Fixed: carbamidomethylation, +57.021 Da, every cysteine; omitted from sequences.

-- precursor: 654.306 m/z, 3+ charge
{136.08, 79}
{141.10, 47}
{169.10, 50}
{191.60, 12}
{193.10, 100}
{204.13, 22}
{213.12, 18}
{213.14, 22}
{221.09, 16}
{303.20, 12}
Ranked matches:
#1 GYQPALDDEADQFHAVGK (tentative)
What each peak is: {"136.08": "imm Y", "141.10": "PA-CO internal", "169.10": "PA internal", "193.10": "a2", "204.13": "y2", "221.09": "b2", "303.20": "y3"}

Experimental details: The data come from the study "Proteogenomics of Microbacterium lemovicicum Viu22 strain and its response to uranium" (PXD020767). The sample was prepared from Microbacterium sp. LEw-1055. Proteins were digested with trypsin. The spectra were recorded on Q Exactive HF.